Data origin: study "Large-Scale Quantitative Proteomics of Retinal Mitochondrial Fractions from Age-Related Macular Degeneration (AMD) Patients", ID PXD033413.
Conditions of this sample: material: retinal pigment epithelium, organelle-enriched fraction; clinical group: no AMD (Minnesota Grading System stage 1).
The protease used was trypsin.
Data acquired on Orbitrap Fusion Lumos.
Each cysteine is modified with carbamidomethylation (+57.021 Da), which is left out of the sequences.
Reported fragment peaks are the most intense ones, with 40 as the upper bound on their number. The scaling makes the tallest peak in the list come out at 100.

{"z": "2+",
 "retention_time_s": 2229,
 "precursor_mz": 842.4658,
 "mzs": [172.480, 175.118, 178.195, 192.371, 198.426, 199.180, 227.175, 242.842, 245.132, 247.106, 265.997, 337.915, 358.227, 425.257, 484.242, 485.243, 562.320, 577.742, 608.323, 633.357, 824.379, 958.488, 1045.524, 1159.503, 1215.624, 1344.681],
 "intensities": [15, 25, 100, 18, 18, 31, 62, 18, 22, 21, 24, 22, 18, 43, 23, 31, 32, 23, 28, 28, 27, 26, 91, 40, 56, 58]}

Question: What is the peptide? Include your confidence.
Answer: LLLEGISSTHAHHLR - 0.99

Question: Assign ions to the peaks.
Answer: 175.118 = y1, 199.180 = a2, 227.175 = b2, 425.257 = y3, 562.320 = y4, 608.323 = y11^2, 633.357 = y5, 958.488 = y8, 1045.524 = y9, 1215.624 = y11, 1344.681 = y12